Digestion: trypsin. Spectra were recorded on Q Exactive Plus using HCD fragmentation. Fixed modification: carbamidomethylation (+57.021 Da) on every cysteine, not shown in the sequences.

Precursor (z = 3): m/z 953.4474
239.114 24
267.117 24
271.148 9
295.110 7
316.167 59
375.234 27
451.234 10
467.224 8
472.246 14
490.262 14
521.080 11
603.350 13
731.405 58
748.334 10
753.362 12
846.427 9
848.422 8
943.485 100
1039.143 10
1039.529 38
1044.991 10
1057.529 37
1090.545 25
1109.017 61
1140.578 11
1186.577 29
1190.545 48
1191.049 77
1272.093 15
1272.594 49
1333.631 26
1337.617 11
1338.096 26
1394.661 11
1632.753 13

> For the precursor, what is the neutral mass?
It comes to 2857.320 Da, via (m/z − 1.00728) × 3.

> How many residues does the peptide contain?
It has 25 residues.

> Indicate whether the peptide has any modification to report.
None.

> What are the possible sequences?
AIMYYGAANRDPAMFENPDQLDVTR, 99%

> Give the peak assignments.
267.12,int MY-CO
295.11,int MY
316.17,b3
375.23,y3
472.25,y8(2+)
490.26,y4
603.35,y5
731.41,y6
846.43,y7
943.49,y8
1039.53,y9-H2O
1044.99,y18(2+)
1057.53,y9
1109.02,y20(2+)
1186.58,y10
1190.55,y21(2+)
1191.05,y21(2+) 13C
1272.09,y22(2+)
1333.63,y11
1337.62,y23(2+)
1394.66,b13
1632.75,y14